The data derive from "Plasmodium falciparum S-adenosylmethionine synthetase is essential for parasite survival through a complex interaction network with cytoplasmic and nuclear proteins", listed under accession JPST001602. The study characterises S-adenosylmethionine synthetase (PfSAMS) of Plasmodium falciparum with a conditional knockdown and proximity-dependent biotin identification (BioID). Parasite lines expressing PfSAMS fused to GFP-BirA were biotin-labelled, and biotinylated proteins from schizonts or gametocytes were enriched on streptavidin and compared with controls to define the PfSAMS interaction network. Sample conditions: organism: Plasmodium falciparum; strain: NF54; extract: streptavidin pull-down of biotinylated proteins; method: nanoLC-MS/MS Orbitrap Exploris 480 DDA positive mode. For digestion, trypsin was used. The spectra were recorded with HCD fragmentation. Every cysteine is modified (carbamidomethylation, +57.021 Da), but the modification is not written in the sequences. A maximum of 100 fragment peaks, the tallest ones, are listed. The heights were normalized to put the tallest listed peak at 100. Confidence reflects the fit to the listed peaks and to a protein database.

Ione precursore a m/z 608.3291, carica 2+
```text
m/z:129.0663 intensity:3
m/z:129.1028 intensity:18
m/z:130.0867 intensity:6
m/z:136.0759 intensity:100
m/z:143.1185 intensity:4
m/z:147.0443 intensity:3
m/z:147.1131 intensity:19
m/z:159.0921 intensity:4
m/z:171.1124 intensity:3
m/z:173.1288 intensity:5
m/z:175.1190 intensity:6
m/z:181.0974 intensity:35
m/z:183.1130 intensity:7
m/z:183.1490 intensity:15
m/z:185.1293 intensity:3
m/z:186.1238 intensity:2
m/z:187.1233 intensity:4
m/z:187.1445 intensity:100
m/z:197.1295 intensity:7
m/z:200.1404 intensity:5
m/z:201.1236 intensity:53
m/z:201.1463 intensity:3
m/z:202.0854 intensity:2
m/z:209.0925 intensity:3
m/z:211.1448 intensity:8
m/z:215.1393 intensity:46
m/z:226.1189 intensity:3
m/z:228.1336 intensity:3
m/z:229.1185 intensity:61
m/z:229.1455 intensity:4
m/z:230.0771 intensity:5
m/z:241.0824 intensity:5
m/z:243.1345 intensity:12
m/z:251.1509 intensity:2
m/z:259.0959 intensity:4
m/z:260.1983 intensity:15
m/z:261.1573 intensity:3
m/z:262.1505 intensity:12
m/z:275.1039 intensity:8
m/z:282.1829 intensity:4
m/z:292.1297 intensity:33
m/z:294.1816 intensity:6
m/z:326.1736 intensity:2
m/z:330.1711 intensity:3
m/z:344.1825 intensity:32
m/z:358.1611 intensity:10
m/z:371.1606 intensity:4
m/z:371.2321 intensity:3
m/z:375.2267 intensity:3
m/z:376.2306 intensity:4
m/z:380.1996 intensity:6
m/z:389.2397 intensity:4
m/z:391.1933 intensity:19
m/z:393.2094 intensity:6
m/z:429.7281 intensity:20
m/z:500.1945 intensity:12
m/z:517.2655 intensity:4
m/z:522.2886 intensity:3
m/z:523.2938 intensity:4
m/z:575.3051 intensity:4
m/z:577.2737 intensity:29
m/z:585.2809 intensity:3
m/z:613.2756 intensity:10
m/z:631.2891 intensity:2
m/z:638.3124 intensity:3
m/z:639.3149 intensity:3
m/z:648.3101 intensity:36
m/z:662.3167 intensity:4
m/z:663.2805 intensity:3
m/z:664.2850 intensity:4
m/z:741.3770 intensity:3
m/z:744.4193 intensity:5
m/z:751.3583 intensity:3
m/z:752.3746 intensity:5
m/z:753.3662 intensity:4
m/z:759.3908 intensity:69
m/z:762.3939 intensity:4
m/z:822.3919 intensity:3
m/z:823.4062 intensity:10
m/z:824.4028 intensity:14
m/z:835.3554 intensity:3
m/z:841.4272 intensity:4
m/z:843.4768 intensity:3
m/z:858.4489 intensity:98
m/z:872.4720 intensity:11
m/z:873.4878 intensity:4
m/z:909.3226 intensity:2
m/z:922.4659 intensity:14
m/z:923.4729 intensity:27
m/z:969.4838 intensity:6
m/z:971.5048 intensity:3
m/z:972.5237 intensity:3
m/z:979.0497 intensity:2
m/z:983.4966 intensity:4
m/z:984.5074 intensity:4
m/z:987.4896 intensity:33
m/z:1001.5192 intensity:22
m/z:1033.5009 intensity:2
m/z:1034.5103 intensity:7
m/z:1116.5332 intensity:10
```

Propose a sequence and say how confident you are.
TIEIPSGEEIK [very high, 99%]

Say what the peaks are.
147.1131 [y1], 260.1983 [y2], 389.2397 [y3], 575.3051 [y5], 759.3908 [y7], 380.1996 [y7(2+)], 872.4720 [y8], 1001.5192 [y9], 215.1393 [b2], 344.1825 [b3], 129.1028 [y1-H2O], 130.0867 [y1-NH3], 371.2321 [y3-H2O], 741.3770 [y7-H2O], 197.1295 [b2-H2O], 326.1736 [b3-H2O], 187.1445 [a2]
Probable second peptide in the scan: VEEPLAWESR/2 at m/z 608.31, with 175.1190 [y1], 229.1185 [b2], 262.1505 [y2], 358.1611 [b3], 391.1933 [y3], 577.2737 [y4], 648.3101 [y5], 858.4489 [y7], 987.4896 [y8], 1116.5332 [y9]